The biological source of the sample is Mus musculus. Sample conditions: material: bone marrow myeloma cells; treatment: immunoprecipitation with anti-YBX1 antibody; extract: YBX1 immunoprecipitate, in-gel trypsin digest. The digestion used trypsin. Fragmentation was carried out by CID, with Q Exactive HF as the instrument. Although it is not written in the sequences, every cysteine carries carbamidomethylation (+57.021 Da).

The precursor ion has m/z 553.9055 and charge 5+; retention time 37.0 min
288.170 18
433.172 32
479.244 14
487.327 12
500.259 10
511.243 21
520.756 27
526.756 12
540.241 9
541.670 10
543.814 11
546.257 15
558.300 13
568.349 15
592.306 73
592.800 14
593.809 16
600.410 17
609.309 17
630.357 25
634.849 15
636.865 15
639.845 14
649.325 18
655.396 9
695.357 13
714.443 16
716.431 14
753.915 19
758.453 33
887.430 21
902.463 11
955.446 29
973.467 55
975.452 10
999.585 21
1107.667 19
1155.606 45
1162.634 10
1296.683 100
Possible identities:
1) YTHHPLHSPLLPLPYGDINLNLLK [90%]
Chemical formula: C131H201N33O33; Theoretical neutral mass: 2764.5065 Da; Error: -5.5 ppm; Backbone bonds with an ion: 9 of 23; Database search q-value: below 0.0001; Species: Mus musculus; Measured neutral mass: 2764.491 Da; Order not shown by the fragments: Y1-S8, P9-L10, P12-L13, G16-I18, N21-K24
Explained peaks: 1296.683: b11; 592.306: b10++; 973.467: b8; 433.172: internal PYGD; 955.446: b8-H2O; 630.357: y11++; 999.585: y9; 753.915: b13++; 600.410: y5; 714.443: y6; 546.257: internal PYGDI; 639.845: b11-H2O++; 526.756: b9-H2O++; 487.327: y4; 1162.634: y10